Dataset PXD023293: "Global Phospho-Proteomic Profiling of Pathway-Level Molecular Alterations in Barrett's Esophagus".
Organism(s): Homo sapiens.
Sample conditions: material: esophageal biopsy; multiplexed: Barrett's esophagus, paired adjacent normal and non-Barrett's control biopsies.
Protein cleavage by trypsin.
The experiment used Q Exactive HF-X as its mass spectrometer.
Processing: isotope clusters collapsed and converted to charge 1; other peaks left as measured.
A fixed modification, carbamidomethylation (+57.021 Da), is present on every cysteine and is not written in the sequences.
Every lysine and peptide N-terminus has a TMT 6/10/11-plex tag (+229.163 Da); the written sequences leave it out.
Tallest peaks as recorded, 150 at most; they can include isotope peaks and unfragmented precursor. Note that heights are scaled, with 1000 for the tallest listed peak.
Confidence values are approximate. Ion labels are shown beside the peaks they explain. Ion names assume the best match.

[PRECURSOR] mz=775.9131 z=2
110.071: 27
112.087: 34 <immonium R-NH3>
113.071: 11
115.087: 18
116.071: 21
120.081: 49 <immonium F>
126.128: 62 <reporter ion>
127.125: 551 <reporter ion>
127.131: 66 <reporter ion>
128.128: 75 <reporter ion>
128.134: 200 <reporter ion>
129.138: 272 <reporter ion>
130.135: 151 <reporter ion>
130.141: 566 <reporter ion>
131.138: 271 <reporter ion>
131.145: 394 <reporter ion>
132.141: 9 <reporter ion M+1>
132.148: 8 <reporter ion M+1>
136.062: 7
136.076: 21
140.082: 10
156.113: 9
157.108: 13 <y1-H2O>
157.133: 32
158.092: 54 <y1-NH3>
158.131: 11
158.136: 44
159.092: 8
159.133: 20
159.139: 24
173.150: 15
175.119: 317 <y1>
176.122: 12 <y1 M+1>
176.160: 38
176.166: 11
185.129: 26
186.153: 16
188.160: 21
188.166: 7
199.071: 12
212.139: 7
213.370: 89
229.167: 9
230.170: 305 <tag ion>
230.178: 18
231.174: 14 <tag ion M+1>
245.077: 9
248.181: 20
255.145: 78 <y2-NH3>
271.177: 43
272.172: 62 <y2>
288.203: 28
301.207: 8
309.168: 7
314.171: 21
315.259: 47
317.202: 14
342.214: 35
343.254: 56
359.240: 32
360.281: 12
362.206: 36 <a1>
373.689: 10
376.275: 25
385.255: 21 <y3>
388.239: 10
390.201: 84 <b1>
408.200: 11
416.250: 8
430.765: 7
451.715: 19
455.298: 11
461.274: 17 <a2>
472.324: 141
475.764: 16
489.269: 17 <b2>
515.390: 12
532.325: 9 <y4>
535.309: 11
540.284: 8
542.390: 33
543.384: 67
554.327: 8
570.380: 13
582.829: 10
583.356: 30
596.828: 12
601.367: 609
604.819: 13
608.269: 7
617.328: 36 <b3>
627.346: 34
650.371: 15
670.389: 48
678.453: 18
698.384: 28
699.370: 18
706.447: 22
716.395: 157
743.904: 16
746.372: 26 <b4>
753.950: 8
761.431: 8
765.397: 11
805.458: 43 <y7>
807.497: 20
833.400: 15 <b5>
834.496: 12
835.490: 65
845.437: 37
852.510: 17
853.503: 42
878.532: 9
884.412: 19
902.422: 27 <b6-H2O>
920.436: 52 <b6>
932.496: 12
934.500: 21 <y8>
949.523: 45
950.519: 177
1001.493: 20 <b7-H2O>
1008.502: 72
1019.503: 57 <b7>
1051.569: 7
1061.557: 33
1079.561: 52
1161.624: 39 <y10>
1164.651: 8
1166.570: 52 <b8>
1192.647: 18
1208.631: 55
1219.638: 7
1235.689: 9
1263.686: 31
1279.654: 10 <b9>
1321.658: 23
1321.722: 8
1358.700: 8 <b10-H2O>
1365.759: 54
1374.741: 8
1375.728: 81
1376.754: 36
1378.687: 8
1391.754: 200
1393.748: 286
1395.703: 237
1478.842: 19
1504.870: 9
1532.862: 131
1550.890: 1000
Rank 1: CVQESSVFIPR
Conf.: almost certain, 99%
Alternatives: none
Modifications: only the fixed ones
Elemental formula: C65[13C]4H112N17[15N]O20S
Theoretical neutral mass: 1549.8126 Da
Precursor error: -0.6 ppm
Share of listed intensity explained: 44%
Backbone bonds with an ion: 10 of 10
From protein: C-X-C motif chemokine 13 (CXCL13, O43927)
Neutral mass: 1549.812 Da